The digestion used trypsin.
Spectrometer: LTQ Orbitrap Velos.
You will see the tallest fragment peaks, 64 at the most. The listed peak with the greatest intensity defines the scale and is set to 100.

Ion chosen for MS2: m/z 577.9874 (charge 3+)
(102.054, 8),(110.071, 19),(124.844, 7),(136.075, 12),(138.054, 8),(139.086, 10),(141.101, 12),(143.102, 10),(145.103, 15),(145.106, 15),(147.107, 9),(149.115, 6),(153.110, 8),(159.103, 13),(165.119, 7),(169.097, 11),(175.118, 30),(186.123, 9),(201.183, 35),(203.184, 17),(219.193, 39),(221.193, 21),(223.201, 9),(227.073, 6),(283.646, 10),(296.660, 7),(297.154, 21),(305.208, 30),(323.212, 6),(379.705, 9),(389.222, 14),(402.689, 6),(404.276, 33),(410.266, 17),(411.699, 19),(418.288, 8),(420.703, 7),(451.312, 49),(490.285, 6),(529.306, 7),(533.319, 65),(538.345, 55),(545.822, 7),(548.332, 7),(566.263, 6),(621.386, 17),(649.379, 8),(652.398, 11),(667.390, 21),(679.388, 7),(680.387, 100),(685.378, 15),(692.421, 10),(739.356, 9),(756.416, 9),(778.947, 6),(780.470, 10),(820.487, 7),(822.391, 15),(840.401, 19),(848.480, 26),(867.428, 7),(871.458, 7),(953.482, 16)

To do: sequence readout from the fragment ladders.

Precursor m/z 577.9874 at 3+ works out to 1730.940 Da neutral mass.

Stepping through the y ions from the C-terminus, beginning from water plus a proton (19.018):
y1 451.312: +432.294 = K(+304.21)
y2 538.345: +87.033 = S
y3 685.378: +147.033 = M(+15.99)
y4 756.416: +71.038 = A
From the final y ion to the full peptide (MH+): 975.53 = a gap of unknown composition

b series read N-terminus first; origin at a proton (1.007):
b1 404.276: +403.269 = V with the terminal +304.21
b2 533.319: +129.043 = E
b3 680.387: +147.068 = F
b5 848.480: +168.093 = tentatively A + P, order unknown

Given the precursor mass, the b ion at 848.480 and the y ion at 756.416 break bonds that are 128.06 apart: Q

These steps get as far as [+304.2054]-VEF<gap 168.093>QAM[+15.9949]SK[+304.2054], leaving the gaps open.

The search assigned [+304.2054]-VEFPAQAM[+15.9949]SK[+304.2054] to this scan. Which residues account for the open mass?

- PA: calculated 168.090, observed 168.093
Calculated mass 1730.949 Da; observed 1730.940 Da.

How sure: 99%
Annotated peaks: y1 at 451.31; y2 at 538.35; y3 at 685.38; y4 at 756.42; b1 at 404.28; b2 at 533.32; b3 at 680.39; b5 at 848.48; y3-64 at 621.39; y4-64 at 692.42; a3 at 652.40; internal PAQ at 297.15; E immonium at 102.05; tag ion at 305.21